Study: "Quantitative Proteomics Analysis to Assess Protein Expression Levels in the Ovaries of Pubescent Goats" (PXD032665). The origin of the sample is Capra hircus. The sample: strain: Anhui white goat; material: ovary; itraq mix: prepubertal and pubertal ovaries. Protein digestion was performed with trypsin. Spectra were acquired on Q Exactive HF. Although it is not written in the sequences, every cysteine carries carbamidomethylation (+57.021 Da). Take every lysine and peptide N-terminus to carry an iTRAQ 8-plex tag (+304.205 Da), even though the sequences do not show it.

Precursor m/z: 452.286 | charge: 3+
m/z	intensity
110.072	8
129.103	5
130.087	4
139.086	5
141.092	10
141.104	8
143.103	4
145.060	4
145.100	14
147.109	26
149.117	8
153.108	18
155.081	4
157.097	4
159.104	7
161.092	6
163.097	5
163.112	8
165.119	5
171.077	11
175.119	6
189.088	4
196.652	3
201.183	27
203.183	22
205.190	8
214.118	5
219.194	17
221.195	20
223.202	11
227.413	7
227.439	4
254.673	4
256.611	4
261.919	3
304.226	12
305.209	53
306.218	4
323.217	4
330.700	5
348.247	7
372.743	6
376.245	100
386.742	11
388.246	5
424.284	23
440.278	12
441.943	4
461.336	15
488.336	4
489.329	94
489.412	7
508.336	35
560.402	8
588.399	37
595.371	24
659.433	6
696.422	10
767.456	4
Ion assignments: 508.34 -> y2 +GK | 254.67 -> y2^2+ | 595.37 -> y3 +S | 696.42 -> y4 +T | 767.46 -> y5 +A | 376.25 -> b1 +A | 489.33 -> b2 +L | 588.40 -> b3 +V | 659.43 -> b4 +A | 348.25 -> a1 | 461.34 -> a2 | 560.40 -> a3 | 145.06 -> internal-SG | 161.09 -> internal-TS-CO | 171.08 -> internal-TS-H2O | 189.09 -> internal-TS | 305.21 -> whole tag
Best candidate: ALVATSGK [very high, 99%]
Modifications: only the fixed ones | Chemical formula: C46[13C]14H107N15[15N]2O17